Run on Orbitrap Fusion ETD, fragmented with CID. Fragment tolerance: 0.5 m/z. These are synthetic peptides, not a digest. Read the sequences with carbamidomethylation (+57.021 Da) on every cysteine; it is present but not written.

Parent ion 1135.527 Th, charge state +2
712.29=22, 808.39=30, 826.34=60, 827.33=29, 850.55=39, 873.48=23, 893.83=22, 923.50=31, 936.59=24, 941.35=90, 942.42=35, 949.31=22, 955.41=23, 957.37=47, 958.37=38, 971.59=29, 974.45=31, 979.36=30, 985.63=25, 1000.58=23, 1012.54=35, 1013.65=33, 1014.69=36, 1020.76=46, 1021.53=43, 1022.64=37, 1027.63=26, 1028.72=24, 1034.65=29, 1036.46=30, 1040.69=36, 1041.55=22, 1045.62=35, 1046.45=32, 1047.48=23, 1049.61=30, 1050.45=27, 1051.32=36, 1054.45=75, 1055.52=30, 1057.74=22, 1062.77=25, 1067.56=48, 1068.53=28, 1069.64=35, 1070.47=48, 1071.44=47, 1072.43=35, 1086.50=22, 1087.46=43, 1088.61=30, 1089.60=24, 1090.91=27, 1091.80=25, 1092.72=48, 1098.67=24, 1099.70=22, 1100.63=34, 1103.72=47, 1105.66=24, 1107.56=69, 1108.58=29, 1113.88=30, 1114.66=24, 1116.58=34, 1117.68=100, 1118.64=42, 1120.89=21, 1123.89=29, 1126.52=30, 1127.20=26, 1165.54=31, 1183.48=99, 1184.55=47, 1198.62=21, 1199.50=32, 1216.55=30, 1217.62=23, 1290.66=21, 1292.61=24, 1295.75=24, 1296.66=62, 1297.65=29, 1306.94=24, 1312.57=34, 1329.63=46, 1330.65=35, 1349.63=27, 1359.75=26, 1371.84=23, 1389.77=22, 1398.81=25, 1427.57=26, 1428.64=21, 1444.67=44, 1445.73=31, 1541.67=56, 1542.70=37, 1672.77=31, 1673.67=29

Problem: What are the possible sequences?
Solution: GALQDLMNMLELDSSGHLDGPG
Certainty: 99%

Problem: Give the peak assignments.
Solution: 826.34 = y9, 941.35 = y10, 1054.45 = y11, 1183.48 = y12, 1296.66 = y13, 1427.57 = y14, 1541.67 = y15, 1672.77 = y16, 974.45 = b9, 1087.46 = b10, 1216.55 = b11, 1329.63 = b12, 1444.67 = b13, 712.29 = b7-NH3, 957.37 = b9-NH3, 1070.47 = b10-NH3, 1198.62 = b11-H2O, 1126.52 = parent-H2O²⁺, 827.33 = y9 isotope, 942.42 = y10 isotope, 1055.52 = y11 isotope, 1088.61 = b10 isotope, 1184.55 = y12 isotope, 1217.62 = b11 isotope, 1297.65 = y13 isotope, 1330.65 = b12 isotope, 1428.64 = y14 isotope, 1445.73 = b13 isotope, 1542.70 = y15 isotope, 1673.67 = y16 isotope

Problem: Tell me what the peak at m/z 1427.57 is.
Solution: m/z 1427.57 corresponds to y14, i.e. the last 14 residues (MLELDSSGHLDGPG), charge 1+.

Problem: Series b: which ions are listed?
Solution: b9, b10, b11, b12 and b13.

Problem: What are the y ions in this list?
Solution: y9, y10, y11, y12, y13, y14, y15 and y16.